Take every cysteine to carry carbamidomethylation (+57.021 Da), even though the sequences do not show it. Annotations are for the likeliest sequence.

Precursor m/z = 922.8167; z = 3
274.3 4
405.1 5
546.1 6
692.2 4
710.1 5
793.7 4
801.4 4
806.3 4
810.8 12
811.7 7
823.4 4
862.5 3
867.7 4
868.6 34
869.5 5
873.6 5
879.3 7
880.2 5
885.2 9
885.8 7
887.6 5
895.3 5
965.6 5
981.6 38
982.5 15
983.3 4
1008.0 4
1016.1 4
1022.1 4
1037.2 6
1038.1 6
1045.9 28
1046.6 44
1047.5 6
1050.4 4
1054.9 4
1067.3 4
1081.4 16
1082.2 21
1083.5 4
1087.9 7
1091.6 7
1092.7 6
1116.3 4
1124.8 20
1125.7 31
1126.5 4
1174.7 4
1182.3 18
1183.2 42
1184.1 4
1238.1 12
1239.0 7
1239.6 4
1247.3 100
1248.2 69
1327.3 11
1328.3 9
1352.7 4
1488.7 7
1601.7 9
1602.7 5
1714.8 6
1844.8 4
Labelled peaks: 1091.6 is y9 | 710.1 is y12²⁺ | 810.8 is y14²⁺ | 868.6 is y15²⁺ | 981.6 is y17²⁺ | 1045.9 is y18²⁺ | 1124.8 is y20²⁺ | 1182.3 is y21²⁺ | 1247.3 is y22²⁺ | 1327.3 is y23²⁺ | 885.2 is y23³⁺ | 274.3 is b2 | 1037.2 is y18-H2O²⁺ | 1116.3 is y20-H2O²⁺ | 1238.1 is y22-H2O²⁺ | 1081.4 is b19²⁺ or y19²⁺ | 1092.7 is y9 M+1
Call: ICEDSAEILDSDVLDR(+6)PLNIMIPK(+4), probability 0.90
Modifications: a heavy SILAC label on R16 and a SILAC label on K24
Formula: C112[13C]6H194[2H]4N30O41S2
Theoretical neutral mass: 2765.4225 Da
Intensity explained: 44%
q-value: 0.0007
Residues the ladder does not order: S5-A6, S11-D12, V13-D15, R16-K24

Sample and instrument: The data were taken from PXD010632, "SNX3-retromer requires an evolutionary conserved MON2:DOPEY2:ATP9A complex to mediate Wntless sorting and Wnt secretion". The sample material stems from Homo sapiens. The protease here was trypsin. The fragmentation method was CID, and the measurements were made on LTQ Orbitrap Velos. Fragments were measured at unit resolution, so match them within 0.5 m/z.